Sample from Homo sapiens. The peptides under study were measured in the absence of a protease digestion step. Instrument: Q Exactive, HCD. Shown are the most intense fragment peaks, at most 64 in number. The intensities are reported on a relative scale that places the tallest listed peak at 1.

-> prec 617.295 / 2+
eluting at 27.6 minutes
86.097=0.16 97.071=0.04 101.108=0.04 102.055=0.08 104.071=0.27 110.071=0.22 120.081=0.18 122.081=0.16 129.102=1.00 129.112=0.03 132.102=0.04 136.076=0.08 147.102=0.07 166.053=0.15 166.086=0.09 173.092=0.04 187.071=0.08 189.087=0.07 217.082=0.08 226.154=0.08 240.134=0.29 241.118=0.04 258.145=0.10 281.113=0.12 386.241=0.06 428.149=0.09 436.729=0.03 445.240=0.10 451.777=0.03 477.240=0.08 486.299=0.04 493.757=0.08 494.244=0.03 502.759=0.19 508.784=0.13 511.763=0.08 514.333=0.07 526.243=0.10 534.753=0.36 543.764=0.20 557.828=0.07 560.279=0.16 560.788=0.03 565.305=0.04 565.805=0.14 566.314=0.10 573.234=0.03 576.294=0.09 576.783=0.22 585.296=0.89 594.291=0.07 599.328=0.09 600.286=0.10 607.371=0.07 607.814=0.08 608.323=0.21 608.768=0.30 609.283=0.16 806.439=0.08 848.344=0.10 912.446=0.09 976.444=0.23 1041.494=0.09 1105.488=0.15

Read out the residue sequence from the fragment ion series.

The precursor at m/z 617.295, charge 2+, has a neutral mass of 1232.575 Da.

y series, reading in from the C-terminus, initial value water plus a proton (19.018):
y1 166.086: +147.068 = F
y2 281.113: +115.027 = D
y3 428.149: +147.036 = M(+15.99)
y 848.344: +420.195 = a gap that this step does not resolve
y 976.444: +128.100 = K
y 1105.488: +129.044 = E
Delta (MH+ - last y): 128.09 = K

We read the b series from the N-terminus, starting from a proton (1.007):
b2 258.145: +257.138 = a gap (could be E + K, or R + T, in either order)
b3 386.241: +128.096 = K
b4 514.333: +128.092 = K
b6 806.439: +292.106 = a gap (could be E + Y, in either order)
Final b -> MH+ less water: 409.13 = a gap that this step does not resolve

These singly charged ions give only part of the sequence: KEKK<gap 292.106>M[Oxidation]DF.

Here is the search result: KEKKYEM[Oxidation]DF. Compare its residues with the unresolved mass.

292.106 Da is YE, whose residues add up to 292.106.
Peptide mass: 1232.575 Da (calculated).

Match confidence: 0.99
Peak annotations: p-CH4SO++ at 585.30, b8++ at 534.75, b2-H2O at 240.13, y7 at 976.44, imm F at 120.08, y8 at 1105.49, y2 at 281.11, b8-NH3++ at 526.24, y6 at 848.34, b2 at 258.15, y7-CH4SO at 912.45, y8-CH4SO at 1041.49, y1 at 166.09, y3 at 428.15, b6 at 806.44, imm E at 102.06, imm Y at 136.08, b7++ at 477.24, b4 at 514.33, b3 at 386.24, b2-NH3 at 241.12, a1 at 101.11